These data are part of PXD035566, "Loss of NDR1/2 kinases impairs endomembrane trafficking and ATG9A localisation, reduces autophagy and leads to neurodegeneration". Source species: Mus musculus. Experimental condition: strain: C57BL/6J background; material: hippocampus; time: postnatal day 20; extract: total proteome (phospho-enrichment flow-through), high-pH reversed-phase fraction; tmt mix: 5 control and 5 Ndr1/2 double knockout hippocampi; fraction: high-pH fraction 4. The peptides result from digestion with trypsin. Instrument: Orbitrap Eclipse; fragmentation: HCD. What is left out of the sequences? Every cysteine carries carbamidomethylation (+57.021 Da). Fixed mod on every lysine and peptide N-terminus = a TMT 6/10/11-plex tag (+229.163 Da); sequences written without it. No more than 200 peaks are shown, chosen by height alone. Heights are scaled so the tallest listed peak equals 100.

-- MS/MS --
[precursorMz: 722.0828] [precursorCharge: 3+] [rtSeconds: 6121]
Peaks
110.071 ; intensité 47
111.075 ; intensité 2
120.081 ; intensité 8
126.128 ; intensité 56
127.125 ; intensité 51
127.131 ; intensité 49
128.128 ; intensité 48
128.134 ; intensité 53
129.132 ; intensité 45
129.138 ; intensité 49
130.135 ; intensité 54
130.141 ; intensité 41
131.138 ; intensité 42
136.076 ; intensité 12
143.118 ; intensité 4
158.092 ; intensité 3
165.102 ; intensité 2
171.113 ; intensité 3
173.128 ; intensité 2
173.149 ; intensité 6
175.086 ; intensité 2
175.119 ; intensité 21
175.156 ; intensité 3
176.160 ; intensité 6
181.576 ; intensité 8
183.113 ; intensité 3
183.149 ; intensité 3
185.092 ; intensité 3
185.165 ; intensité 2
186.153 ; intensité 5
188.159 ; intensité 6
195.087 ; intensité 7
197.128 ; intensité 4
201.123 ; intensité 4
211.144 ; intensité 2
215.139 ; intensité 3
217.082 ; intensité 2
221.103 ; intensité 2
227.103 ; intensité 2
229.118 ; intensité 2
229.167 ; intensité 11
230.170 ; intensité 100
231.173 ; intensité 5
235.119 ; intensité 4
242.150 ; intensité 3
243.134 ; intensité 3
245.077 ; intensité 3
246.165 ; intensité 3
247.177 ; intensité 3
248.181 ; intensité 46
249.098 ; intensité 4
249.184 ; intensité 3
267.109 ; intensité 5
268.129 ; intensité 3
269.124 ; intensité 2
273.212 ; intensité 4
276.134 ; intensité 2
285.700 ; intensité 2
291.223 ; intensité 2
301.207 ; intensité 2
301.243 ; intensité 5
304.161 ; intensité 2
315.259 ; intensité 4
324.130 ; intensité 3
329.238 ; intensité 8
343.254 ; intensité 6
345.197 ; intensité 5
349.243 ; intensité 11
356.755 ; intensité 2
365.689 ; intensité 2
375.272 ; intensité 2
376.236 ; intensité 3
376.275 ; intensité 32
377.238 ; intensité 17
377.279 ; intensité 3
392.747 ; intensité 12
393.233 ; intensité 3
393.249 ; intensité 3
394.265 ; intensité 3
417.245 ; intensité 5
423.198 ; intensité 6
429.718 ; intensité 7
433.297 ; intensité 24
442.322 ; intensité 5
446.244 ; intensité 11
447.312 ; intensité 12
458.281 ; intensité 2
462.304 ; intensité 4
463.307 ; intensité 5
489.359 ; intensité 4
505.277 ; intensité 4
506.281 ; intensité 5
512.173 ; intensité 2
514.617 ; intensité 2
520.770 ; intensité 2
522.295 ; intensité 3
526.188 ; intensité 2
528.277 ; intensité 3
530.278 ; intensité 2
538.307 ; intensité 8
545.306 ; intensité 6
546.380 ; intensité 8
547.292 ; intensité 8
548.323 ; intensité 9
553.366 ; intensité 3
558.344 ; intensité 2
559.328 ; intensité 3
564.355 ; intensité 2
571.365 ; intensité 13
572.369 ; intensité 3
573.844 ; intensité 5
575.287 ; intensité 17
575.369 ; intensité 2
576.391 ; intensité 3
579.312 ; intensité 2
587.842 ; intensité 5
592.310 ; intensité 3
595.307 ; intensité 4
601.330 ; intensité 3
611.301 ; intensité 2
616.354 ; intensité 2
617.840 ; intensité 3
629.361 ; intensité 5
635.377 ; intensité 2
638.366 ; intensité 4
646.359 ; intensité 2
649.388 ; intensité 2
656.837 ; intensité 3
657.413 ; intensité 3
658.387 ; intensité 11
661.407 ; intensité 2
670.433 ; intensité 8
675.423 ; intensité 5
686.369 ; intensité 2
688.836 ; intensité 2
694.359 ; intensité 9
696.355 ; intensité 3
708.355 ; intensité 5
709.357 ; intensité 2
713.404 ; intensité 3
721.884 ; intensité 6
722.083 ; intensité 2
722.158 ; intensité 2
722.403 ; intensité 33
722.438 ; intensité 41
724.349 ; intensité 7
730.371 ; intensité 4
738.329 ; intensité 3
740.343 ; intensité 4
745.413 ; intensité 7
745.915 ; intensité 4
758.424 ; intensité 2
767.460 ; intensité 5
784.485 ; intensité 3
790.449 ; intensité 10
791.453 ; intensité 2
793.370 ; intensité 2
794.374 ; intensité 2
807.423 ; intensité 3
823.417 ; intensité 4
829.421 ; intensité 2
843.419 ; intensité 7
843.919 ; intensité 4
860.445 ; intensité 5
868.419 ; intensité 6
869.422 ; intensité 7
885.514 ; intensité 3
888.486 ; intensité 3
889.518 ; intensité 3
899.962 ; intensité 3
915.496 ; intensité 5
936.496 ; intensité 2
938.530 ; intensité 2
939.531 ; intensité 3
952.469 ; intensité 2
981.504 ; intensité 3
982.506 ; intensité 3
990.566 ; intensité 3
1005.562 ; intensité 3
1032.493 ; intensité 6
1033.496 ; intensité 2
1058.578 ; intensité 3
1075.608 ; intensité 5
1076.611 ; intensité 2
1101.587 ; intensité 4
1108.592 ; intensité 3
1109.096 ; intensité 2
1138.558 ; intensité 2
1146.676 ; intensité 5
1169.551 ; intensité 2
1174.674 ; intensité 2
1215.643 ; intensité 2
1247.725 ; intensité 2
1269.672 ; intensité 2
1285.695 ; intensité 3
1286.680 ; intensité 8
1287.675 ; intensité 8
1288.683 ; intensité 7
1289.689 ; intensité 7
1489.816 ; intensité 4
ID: ALRVDYAGVTVDELGK, confident
PTMs: only the fixed ones
Formula: C91[13C]8H164N22[15N]2O29
Error: -1.8 ppm
Share of listed intensity explained: 49%
Backbone bonds with an ion: 11 of 15
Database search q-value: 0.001
Order not shown by the fragments: L2-R3, V4-D5, Y6-G8
Matched peaks: 126.128 -> reporter, 127.125 -> reporter, 127.131 -> reporter, 128.128 -> reporter, 128.134 -> reporter, 129.132 -> reporter, 129.138 -> reporter, 130.135 -> reporter, 130.141 -> reporter, 131.138 -> reporter, 136.076 -> imm(Y), 230.170 -> intact tag, 231.173 -> intact tag M+1, 273.212 -> a1, 285.700 -> b3 2+, 301.207 -> b1, 376.275 -> y1, 377.279 -> y1 M+1, 392.747 -> b5 2+, 393.249 -> b5 2+ M+1, 433.297 -> y2, 538.307 -> b8 2+, 546.380 -> y3, 553.366 -> b3-NH3, 587.842 -> b9 2+, 629.361 -> b10-H2O 2+, 638.366 -> b10 2+, 657.413 -> y4-H2O, 675.423 -> y4, 722.083 -> precursor 3+, 745.413 -> b12 2+, 745.915 -> b12 2+ M+1, 767.460 -> b5-NH3, 784.485 -> b5, 790.449 -> y5, 791.453 -> y5 M+1, 889.518 -> y6, 990.566 -> y7, 1058.578 -> b8-NH3, 1075.608 -> b8, 1076.611 -> b8 M+1, 1146.676 -> a9, 1174.674 -> b9, 1489.816 -> b12